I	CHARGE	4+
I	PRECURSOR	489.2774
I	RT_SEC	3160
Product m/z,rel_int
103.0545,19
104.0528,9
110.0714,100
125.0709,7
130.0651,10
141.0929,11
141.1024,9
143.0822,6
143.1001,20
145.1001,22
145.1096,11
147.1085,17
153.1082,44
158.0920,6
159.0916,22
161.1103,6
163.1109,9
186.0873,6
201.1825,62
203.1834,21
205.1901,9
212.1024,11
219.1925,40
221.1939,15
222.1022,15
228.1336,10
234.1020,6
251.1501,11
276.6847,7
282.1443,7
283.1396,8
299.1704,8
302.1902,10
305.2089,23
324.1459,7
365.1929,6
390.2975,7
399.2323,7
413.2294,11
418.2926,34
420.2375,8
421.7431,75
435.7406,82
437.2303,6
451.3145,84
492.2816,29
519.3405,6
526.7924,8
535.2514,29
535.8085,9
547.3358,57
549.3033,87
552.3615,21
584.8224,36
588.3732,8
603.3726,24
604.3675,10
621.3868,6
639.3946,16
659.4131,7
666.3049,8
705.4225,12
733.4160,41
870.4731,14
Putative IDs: {"[+304.2054]-IEWHLNAFSTK[+304.2054]": 0.99}
Modified residues: an iTRAQ 8-plex tag on the N-terminus and an iTRAQ 8-plex tag on K11
Formula: C77[13C]14H140N22[15N]2O23
Precursor mass error: -6.6 ppm
Matched intensity: 55%
Cleavages seen: 10 of 10
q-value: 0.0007
Protein match: Collagen alpha-1(XIV) chain (COL14A1, Q05707)
Position in protein: 208-218
Taxon: Homo sapiens
Observed mass: 1953.080 Da
Order taken from the database: none
Fragment matches: y1 at 451.3145, y2 at 552.3615, y2++ at 276.6847, y3 at 639.3946, b1 at 418.2926, b2 at 547.3358, b3 at 733.4160, b4 at 870.4731, b4++ at 435.7406, b5++ at 492.2816, b6++ at 549.3033, b7++ at 584.8224, y3-H2O at 621.3868, a1 at 390.2975, a2 at 519.3405, a3 at 705.4225, int NA-CO at 158.0920, int NA at 186.0873, int LN at 228.1336, int HL at 251.1501, int LNA at 299.1704, int WH at 324.1459, int HLN at 365.1929, int WHL at 437.2303, imm. H at 110.0714, imm. W at 159.0916, tag ion at 305.2089

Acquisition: Sample organism: Homo sapiens. Tissue ground in liquid nitrogen, extracted in SDS/DTT/Tris buffer at 95 °C with sonication, tryptic digestion, iTRAQ labelling, LC-MS/MS on a Q Exactive. Proteins were digested with trypsin. MS/MS acquired on Q Exactive.